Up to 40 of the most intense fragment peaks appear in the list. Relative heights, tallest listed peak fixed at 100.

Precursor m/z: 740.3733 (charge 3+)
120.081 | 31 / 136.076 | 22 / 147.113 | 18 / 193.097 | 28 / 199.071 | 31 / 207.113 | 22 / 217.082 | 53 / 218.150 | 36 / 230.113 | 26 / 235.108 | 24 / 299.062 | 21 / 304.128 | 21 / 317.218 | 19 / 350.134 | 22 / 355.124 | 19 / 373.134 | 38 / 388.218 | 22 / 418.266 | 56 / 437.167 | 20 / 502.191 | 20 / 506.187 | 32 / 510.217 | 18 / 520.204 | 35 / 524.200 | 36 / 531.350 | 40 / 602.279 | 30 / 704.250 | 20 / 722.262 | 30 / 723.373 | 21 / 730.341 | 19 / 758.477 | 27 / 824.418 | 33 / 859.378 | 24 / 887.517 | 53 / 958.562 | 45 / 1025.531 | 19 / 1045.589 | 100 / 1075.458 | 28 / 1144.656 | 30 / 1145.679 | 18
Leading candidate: TQDSGLQESEVSAENILTVAK
Estimated probability: 0.99
Modifications: none; Theoretical neutral mass: 2218.0965 Da; Protein's organism: Homo sapiens; Neutral mass: 2218.098 Da; Residues the ladder does not order: T1-Q2, D3-L6, S9-E10, N15-I16
Fragment ions: 1045.589 = y10+ | 418.266 = y4+ | 217.082 = ES internal | 887.517 = y8+ | 958.562 = y9+ | 531.350 = y5+ | 218.150 = y2+ | 199.071 = ES-H2O internal | 602.279 = b6+ | 1144.656 = y11+ | 1075.458 = b10+ | 758.477 = y7+ | 230.113 = b2+ | 859.378 = b8+ | 317.218 = y3+ | 730.341 = b7+ | 147.113 = y1+

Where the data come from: Organism: Homo sapiens. How were the ions fragmented? By HCD.